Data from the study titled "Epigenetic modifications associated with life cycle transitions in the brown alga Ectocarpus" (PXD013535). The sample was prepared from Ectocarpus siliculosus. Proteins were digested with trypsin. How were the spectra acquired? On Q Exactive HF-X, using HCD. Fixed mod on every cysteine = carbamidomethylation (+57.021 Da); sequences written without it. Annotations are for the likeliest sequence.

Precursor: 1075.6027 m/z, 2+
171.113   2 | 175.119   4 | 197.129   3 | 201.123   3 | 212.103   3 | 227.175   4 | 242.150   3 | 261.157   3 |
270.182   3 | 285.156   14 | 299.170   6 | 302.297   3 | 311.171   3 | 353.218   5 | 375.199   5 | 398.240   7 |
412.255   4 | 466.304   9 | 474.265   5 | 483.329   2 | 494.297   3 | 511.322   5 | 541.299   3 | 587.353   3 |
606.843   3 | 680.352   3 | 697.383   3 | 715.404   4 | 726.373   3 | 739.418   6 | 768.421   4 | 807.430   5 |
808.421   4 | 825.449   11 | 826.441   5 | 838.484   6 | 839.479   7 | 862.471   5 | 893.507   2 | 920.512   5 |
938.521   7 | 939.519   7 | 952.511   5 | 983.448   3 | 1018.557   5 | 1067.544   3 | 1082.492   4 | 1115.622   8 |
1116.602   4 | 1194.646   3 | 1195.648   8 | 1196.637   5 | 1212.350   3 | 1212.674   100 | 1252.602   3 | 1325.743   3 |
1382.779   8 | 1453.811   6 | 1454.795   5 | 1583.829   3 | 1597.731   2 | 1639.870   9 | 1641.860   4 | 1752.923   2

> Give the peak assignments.
171.113 -> int(LG), 227.175 -> int(LL), 242.150 -> int(QL), 261.157 -> y3, 285.156 -> b3, 299.170 -> int(GQL), 375.199 -> y4, 398.240 -> b4, 412.255 -> int(GQLL), 474.265 -> y5, 483.329 -> a5, 494.297 -> b5-NH3, 511.322 -> b5, 587.353 -> y6, 606.843 -> y12++, 680.352 -> b7-NH3, 697.383 -> b7, 715.404 -> y7, 768.421 -> b8, 807.430 -> b9-H2O, 808.421 -> b9-NH3, 825.449 -> b9, 862.471 -> y8, 920.512 -> b10-H2O, 938.521 -> b10, 939.519 -> b10 isotope, 1018.557 -> y10, 1115.622 -> y11, 1195.648 -> y12-NH3, 1212.674 -> y12, 1325.743 -> y13, 1382.779 -> y14, 1453.811 -> y15, 1639.870 -> y17

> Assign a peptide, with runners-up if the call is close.
VGQLLGEAGLPPGVFQIVNGGK [99%]